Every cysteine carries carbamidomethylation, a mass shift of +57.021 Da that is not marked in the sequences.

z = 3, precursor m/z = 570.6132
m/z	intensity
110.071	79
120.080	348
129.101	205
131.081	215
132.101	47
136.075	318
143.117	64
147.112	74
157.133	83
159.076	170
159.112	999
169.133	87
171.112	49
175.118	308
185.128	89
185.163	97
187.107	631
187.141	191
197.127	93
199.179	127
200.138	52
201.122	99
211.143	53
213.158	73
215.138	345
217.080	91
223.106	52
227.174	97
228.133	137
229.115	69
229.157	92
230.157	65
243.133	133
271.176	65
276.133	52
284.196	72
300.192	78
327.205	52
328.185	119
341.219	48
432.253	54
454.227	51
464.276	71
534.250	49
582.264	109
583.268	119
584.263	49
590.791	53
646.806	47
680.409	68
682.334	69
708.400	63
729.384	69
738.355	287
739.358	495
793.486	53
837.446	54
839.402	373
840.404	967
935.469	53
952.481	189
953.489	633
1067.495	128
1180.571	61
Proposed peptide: SALEELDDEYLKER
Confidence: confident, 98%
Next best: nothing close
Monoisotopic mass: 1708.8156 Da | Precursor mass error: +1.3 ppm | Bonds covered: 8 of 13 | Neutral mass: 1708.818 Da | Cleavage: one end was not made by the enzyme
Fragment annotation: Y immonium 136.08, y1 175.12, a2 131.08, y7 952.48, b2 159.08, y8 1067.50, y5 708.40, y9 1180.57, y6 837.45, y3 432.25, y9^2 590.79, y8^2 534.25, y10-NH3^2 646.81

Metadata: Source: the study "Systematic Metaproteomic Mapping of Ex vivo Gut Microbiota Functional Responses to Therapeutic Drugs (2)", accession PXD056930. Recorded for this sample: organism: human gut metagenome; material: feces (ex vivo cultured gut microbiota). Proteolysis was carried out with trypsin. Run on Orbitrap Exploris 480, fragmented with HCD.